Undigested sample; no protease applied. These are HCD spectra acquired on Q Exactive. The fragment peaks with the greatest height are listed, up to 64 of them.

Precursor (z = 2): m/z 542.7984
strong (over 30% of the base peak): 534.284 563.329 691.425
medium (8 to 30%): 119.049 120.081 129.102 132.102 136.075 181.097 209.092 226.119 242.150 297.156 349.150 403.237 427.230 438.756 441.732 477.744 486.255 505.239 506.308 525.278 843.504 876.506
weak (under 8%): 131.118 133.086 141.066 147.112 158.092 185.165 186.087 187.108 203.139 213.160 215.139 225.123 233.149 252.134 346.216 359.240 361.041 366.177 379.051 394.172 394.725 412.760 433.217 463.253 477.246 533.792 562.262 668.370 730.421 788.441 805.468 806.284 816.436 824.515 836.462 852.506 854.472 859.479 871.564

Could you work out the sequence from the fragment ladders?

The neutral mass of the precursor (m/z 542.7984, 2+) is 1083.582 Da.

We read the y series from the C-terminus, starting from water plus a proton (19.018):
y1 132.102: +113.084 = L/I
y2 203.139: +71.037 = A
y3 359.240: +156.101 = R
y4 506.308: +147.068 = F
y5 563.329: +57.021 = G
y6 691.425: +128.096 = K
y7 805.468: +114.043 = N
y8 876.506: +71.038 = A
Beyond the last y ion, up to the whole peptide (MH+): 208.08 = perhaps A + H (order unknown)

Reading the b ions from the N-terminus, with a proton (1.007) as the start:
b2 209.092: +208.085 = perhaps A + H (order unknown)
b4 394.172: +185.080 = perhaps A + N, or G + Q (order unknown)

The steps fix [208.085]ANKGFRAL, where a mass stands for residues that they leave open. L = Leu or Ile.

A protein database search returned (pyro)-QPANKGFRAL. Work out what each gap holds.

Gap 208.085 -> (pyro)-QP (208.085)
Whole peptide: calculated 1083.583 Da, measured 1083.582.

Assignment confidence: confident
Explained peaks: y(1) at 132.10, y(2) at 203.14, y(3) at 359.24, y(4) at 506.31, y(5) at 563.33, y(6) at 691.43, y(6)++ at 346.22, y(7) at 805.47, y(7)++ at 403.24, y(8) at 876.51, y(8)++ at 438.76, b(2) at 209.09, b(4) at 394.17, b(8)++ at 441.73, b(9)++ at 477.25, y(7)-NH3 at 788.44, y(7)-NH3++ at 394.73, y(8)-NH3 at 859.48, b(5)-NH3 at 505.24, b(6)-NH3 at 562.26, b(8)-NH3++ at 433.22, a(2) at 181.10, a(3) at 252.13, a(4) at 366.18, parent-H2O++ at 533.79, parent-NH3++ at 534.28, internal-AN-CO at 158.09, internal-AN at 186.09, immonium F at 120.08